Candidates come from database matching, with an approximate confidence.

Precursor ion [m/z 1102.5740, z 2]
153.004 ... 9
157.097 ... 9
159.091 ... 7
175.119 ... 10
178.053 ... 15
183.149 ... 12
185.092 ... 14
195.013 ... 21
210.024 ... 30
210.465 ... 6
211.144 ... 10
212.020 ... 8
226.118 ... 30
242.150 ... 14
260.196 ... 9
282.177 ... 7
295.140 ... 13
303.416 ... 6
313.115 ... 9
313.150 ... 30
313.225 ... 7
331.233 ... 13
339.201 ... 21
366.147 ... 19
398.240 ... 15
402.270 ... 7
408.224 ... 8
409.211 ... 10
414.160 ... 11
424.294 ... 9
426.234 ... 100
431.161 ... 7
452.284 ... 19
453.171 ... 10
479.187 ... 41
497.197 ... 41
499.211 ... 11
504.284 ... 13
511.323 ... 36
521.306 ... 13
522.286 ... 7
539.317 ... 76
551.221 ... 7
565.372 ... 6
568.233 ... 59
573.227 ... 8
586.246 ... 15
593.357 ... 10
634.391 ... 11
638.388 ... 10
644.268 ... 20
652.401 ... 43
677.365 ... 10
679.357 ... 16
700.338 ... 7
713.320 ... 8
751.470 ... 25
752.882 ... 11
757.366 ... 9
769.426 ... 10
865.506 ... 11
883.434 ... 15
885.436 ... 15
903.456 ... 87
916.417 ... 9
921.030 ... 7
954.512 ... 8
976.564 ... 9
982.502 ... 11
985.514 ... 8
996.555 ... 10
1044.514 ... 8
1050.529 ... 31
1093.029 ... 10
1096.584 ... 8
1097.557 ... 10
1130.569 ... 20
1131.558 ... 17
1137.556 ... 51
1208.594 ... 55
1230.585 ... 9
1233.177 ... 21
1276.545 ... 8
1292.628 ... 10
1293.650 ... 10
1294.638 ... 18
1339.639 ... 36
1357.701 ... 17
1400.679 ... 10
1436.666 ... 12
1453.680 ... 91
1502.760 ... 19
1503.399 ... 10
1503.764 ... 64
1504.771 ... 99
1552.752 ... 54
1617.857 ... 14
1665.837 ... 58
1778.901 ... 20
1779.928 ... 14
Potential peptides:
#1 SPQLILVNMASFPECTAAAIK, 99%
Chemical formula: C98H162N24O29S2; Bond coverage: 15 of 20; Precursor neutral mass: 2203.133 Da; Residues whose order the peaks leave open: S1-P2, P13-E14, C15-A17, I20-K21
Matched peaks: 426.234 (b_4), 1453.680 (y_14), 903.456 (y_9), 539.317 (b_5), 1665.837 (y_16), 1208.594 (y_12), 1552.752 (y_15), 1137.556 (y_11), 652.401 (b_6), 1339.639 (y_13), 511.323 (a_5), 1050.529 (y_10), 226.118 (internal PQ), 313.150 (b_3), 751.470 (b_7), 339.201 (internal PQL), 1778.901 (y_17), 452.284 (internal PQLI), 398.240 (a_4), 185.092 (b_2), 242.150 (internal QL), 521.306 (b_5-18), 295.140 (b_3-18), 331.233 (y_3), 1436.666 (y_14-17), 865.506 (b_8), 634.391 (b_6-18), 409.211 (b_4-17), 996.555 (b_9), 677.365 (y_7), 157.097 (a_2), 260.196 (y_2), 408.224 (b_4-18), 313.225 (y_3-18), 402.270 (y_4), 522.286 (b_5-17), 431.161 (internal PECT), 565.372 (internal PQLIL)

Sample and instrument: The study's record names Homo sapiens and Mus musculus. Peptides were generated by digestion with trypsin. Instrument = Q Exactive.